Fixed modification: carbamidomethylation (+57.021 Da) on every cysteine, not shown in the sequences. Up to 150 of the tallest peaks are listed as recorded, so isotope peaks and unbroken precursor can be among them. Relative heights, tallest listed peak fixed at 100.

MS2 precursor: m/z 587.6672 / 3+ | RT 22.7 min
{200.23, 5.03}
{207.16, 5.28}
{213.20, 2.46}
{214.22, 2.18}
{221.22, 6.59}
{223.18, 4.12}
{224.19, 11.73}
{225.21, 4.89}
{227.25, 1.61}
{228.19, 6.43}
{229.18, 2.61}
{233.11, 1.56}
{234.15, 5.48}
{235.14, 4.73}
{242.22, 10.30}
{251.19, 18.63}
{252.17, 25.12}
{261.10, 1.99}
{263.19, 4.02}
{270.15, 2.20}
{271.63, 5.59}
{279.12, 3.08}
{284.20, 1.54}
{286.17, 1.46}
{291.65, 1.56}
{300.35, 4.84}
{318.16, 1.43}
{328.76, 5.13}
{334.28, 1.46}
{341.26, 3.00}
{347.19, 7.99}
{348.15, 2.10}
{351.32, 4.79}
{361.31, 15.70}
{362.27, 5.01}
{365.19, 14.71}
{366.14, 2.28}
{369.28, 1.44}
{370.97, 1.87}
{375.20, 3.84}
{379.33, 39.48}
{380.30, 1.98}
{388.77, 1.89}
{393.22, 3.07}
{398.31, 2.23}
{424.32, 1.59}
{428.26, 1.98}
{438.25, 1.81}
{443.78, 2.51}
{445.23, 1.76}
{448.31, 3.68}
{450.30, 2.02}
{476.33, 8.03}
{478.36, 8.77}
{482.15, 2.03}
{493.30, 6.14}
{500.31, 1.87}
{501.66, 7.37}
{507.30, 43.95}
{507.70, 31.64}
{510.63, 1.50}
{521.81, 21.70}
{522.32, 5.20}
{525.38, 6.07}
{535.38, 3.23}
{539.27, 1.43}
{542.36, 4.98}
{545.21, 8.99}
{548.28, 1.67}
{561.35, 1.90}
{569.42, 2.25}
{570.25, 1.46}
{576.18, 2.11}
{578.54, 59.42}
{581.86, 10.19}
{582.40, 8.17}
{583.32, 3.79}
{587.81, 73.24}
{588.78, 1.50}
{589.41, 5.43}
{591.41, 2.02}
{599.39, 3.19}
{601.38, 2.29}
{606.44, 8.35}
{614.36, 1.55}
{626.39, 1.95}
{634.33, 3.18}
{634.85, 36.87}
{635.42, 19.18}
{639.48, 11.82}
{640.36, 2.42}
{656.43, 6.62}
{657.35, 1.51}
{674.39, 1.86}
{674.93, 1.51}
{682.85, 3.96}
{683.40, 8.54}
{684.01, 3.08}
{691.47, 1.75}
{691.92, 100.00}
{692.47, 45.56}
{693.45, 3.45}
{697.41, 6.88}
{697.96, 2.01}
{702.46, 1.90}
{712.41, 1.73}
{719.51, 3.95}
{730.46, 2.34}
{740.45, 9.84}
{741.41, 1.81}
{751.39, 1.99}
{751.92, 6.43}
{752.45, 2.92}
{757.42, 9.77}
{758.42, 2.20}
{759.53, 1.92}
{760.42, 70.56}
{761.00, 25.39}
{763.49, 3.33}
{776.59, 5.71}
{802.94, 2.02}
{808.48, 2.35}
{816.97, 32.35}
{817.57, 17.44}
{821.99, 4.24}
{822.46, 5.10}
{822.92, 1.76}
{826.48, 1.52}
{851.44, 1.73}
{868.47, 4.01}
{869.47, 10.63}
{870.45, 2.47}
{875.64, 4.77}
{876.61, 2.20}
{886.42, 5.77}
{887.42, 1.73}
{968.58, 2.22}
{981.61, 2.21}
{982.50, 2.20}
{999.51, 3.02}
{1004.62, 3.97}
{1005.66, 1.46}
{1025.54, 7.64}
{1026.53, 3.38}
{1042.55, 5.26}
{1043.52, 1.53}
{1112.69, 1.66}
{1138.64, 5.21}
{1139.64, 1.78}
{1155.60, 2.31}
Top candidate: KLHNILGVETGGPGGRR - high
Calculated monoisotopic mass: 1759.9805 Da
Error: -0.4 ppm
Explained intensity: 47%
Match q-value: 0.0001
Protein match: Dual specificity tyrosine-phosphorylation-regulated kinase 1A (DYRK1A, Q13627)
Location: 422-438
Organism: Homo sapiens
Stretches of unproven order: P13-R17
What each peak is: {"691.92": "y14 2+", "760.42": "y15 2+", "578.54": "y12 2+", "507.30": "y15 3+", "379.33": "b3 or y8 2+", "634.85": "y13 2+", "816.97": "y16 2+", "521.81": "y11 2+", "361.31": "b3-H2O", "639.48": "y7-NH3", "224.19": "b2-H2O", "869.47": "y9-NH3", "242.22": "b2", "740.45": "y8-NH3", "757.42": "y8", "606.44": "b5", "476.33": "b4-NH3", "656.43": "y7", "886.42": "y9", "776.59": "b7", "1042.55": "y11", "542.36": "y5", "875.64": "b8", "1004.62": "b9", "719.51": "b6", "599.39": "y6", "870.45": "y9-NH3 13C", "640.36": "y7-NH3 13C", "1155.60": "y12", "876.61": "b8 13C", "741.41": "y8-NH3 13C", "887.42": "y9 13C", "1043.52": "y11 13C", "657.35": "y7 13C", "1005.66": "b9 13C"}

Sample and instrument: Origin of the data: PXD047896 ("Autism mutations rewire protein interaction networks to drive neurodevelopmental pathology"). Sampled organism(s): Homo sapiens. Sample conditions: method: Orbitrap Fusion Lumos, label-free. Digestion enzyme: trypsin. MS/MS fragmentation: HCD. MS2 resolution: low (0.5 m/z tolerance).